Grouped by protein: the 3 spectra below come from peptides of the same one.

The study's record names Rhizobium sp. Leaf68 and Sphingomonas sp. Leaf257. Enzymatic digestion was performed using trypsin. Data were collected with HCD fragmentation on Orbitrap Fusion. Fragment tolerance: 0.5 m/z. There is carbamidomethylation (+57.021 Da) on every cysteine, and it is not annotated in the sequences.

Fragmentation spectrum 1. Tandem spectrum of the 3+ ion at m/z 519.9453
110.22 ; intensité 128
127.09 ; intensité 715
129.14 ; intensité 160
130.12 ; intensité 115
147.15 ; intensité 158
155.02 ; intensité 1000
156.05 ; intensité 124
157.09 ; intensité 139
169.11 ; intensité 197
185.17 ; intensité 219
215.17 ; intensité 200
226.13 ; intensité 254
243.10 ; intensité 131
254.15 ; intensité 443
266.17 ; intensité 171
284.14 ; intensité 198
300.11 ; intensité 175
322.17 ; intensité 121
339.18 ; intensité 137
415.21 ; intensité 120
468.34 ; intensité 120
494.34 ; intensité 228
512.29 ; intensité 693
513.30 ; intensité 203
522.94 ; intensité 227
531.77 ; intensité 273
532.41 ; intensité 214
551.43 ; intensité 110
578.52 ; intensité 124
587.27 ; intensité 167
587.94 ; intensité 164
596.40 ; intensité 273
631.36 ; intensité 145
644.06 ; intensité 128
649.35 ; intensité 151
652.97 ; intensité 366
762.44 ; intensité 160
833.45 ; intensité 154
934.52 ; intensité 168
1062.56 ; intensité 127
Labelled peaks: 147.15 = y1 +K, 284.14 = y2 +H, 415.21 = y3 +M, 512.29 = y4 +P, 649.35 = y5 +H, 762.44 = y6 +L, 833.45 = y7 +A, 934.52 = y8 +T, 1062.56 = y10 +GA, 531.77 = y10^2+, 596.40 = y11^2+ +E, 652.97 = y12^2+ +L, 155.02 = b2 +GP, 254.15 = b3 +V, 129.14 = y1-H2O, 266.17 = y2-H2O, 631.36 = y5-H2O, 522.94 = y10-H2O^2+, 587.27 = y11-H2O^2+, 644.06 = y12-H2O^2+, 127.09 = a2, 226.13 = a3, 494.34 = y9-H2O^2+ or y4-H2O, 110.22 = immonium H, 513.30 = y4 M+1
Candidate: GPVLEGATALHPMHK
Conf.: firm

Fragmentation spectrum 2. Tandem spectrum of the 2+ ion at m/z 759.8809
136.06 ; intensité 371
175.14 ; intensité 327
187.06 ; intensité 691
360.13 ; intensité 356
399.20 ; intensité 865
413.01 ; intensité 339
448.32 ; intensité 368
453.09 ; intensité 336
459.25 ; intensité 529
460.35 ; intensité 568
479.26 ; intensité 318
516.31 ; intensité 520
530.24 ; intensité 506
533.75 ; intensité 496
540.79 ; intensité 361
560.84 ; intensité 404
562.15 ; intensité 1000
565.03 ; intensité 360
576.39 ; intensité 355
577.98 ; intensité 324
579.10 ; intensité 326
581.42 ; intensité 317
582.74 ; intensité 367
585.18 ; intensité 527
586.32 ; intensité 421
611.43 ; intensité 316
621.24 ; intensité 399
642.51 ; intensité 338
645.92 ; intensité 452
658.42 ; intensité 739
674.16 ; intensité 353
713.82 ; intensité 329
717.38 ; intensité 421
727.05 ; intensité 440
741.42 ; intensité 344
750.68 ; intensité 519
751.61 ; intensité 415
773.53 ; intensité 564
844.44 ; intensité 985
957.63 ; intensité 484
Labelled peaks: 175.14 = y1 +R, 360.13 = y3 +NA, 459.25 = y4 +V, 530.24 = y5 +A, 658.42 = y6 +K, 773.53 = y7 +D, 844.44 = y8 +A, 957.63 = y9 +L, 479.26 = y9^2+, 560.84 = y10^2+ +Y, 399.20 = b4, 562.15 = b5 +Y, 750.68 = precursor-H2O^2+, 136.06 = immonium Y
Candidate: [Gln->pyro-Glu]-QTGEYLADKAVNAR
Conf.: firm

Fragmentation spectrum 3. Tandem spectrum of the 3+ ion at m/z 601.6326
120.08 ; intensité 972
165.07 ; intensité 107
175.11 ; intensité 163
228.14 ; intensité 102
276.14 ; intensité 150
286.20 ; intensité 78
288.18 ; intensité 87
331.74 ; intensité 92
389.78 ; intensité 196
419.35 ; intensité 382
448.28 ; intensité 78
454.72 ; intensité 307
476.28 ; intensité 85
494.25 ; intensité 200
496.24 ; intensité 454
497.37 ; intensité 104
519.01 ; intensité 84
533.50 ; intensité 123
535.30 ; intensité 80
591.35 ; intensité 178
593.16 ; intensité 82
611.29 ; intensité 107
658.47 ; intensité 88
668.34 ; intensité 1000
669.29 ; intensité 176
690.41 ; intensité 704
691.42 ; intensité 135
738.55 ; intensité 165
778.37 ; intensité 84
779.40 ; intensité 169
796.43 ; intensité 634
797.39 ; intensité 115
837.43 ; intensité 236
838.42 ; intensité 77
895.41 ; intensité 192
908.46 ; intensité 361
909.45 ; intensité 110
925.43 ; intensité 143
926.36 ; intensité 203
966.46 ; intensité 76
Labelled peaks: 175.11 = y1 +R, 496.24 = y4 +GTY, 611.29 = y5 +D, 668.34 = y6 +G, 796.43 = y7 +Q, 895.41 = y8 +V, 448.28 = y8^2+, 966.46 = y9 +A, 494.25 = b5, 591.35 = b6 +P, 690.41 = b7 +V, 837.43 = b8 +F, 419.35 = b8^2+, 908.46 = b9 +A, 454.72 = b9^2+, 778.37 = y7-H2O, 779.40 = y7-NH3, 476.28 = b5-H2O, 120.08 = immonium F, 497.37 = y4 M+1, 669.29 = y6 M+1, 691.42 = b7 M+1, 797.39 = y7 M+1, 838.42 = b8 M+1, 909.45 = b9 M+1
Candidate: AHGIDPVFAVQGDGTYR
Conf.: firm

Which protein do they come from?
Isoleucine--tRNA ligase (ileS, A0A7Y7QXP1, Sphingomonas sanguinis).

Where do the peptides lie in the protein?
GPVLEGATALHPMHK (297-311), AHGIDPVFAVQGDGTYR (353-369), QTGEYLADKAVNAR (523-536).

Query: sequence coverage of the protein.
46/943 residues (5%).